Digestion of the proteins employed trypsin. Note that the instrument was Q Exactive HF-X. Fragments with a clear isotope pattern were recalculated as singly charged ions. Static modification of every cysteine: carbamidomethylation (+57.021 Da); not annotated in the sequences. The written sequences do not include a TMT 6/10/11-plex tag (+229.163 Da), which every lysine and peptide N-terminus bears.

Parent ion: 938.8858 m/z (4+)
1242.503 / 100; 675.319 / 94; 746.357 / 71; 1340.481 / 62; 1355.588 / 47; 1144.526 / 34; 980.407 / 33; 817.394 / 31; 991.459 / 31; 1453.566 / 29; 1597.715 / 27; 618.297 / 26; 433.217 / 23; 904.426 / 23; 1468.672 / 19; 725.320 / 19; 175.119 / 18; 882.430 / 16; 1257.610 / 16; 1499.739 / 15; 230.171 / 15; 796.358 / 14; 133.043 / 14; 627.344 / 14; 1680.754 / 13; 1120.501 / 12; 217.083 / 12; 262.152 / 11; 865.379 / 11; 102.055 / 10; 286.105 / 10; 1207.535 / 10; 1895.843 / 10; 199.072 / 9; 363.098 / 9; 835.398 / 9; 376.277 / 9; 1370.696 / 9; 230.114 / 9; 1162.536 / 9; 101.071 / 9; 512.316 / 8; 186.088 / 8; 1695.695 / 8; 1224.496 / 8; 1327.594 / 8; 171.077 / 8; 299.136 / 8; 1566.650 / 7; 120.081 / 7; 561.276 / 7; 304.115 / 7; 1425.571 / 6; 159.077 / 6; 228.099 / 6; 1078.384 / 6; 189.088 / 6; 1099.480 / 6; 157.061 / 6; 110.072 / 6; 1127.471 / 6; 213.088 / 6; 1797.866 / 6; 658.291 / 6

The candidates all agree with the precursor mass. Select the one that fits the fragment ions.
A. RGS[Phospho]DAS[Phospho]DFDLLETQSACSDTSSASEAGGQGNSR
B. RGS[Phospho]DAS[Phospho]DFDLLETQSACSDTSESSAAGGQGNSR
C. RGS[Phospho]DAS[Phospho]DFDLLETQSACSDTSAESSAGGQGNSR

Option B: RGS[Phospho]DAS[Phospho]DFDLLETQSACSDTSESSAAGGQGNSR.

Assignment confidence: 0.99
Peak labels: 1242.503 b9-H3PO4, 675.319 y7, 746.357 y8, 1340.481 b9, 1355.588 b10-H3PO4, 980.407 b7-H3PO4, 817.394 y9, 991.459 y11, 1453.566 b10, 1597.715 b12-H3PO4, 618.297 y6, 433.217 y4, 904.426 y10, 1468.672 b11-H3PO4, 725.320 b4, 175.119 y1, 230.171 whole tag, 796.358 b5, 133.043 immonium C(cam), 627.344 b4-H3PO4, 1120.501 y12, 217.083 DT internal, 262.152 y2, 865.379 b6-H3PO4, 102.055 immonium E, 286.105 SDT-H2O internal, 1207.535 y13, 199.072 DT-H2O internal, 363.098 CSD internal, 230.114 TQ internal, 101.071 immonium Q, 512.316 b3-H3PO4, 186.088 GQ internal, 1695.695 b12, 171.077 TS-H2O internal, 1566.650 b11, 120.081 immonium F, 561.276 y5, 304.115 SDT internal, 1425.571 a10, 159.077 SA internal, 1078.384 b7, 189.088 TS internal, 1127.471 b8-H3PO4, 658.291 y7-NH3